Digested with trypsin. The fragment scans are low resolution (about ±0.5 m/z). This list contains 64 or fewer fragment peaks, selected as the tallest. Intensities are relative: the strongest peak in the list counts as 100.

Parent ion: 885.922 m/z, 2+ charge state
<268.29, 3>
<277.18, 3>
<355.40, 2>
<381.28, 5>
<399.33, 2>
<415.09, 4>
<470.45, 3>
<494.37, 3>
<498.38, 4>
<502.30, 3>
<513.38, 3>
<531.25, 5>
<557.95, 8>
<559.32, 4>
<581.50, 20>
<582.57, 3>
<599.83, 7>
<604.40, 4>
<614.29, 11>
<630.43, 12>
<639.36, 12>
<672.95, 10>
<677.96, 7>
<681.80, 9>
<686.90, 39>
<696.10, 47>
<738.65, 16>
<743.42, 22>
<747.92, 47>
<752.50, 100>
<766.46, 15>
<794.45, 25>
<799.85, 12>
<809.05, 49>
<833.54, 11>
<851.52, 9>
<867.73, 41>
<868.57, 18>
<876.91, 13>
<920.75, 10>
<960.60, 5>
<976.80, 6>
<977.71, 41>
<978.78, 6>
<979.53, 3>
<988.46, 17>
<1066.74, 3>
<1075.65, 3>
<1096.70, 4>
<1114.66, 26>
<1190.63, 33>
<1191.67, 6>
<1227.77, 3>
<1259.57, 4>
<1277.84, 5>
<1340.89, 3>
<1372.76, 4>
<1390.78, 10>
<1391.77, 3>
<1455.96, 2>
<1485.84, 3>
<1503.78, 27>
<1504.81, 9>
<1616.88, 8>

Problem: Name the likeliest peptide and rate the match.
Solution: FEGC[Carbamidomethyl]YHGHSDSLLIK[Label:13C(6)15N(2)]
Chance of being right: 0.99
Could also be: none

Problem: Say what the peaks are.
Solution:
268.29: y2
381.28: y3
581.50: y5
920.75: y8
977.71: y9
1114.66: y10
557.95: y10++
1277.84: y11
747.92: y13++
277.18: b2
794.45: b6
851.52: b7
988.46: b8
1075.65: b9
1190.63: b10
1390.78: b12
696.10: b12++
1503.78: b13
752.50: b13++
1616.88: b14
809.05: b14++
1096.70: y10-H2O
639.36: b5-H2O
833.54: b7-H2O
1259.57: b11-H2O
1372.76: b12-H2O
686.90: b12-H2O++
1485.84: b13-H2O
743.42: b13-H2O++
766.46: a6
630.43: y11-H2O++ or b11-H2O++
876.91: precursor-H2O++
582.57: y5 isotope
978.78: y9 isotope
1191.67: b10 isotope
1391.77: b12 isotope
1504.81: b13 isotope

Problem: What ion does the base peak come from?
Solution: m/z 752.50 represents b13++, namely the first 13 residues (FEGCYHGHSDSLL), charge 2+.

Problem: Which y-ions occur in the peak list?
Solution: y2, y3, y5, y8, y9, y10, y11 and y13.

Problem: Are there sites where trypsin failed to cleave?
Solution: No, none.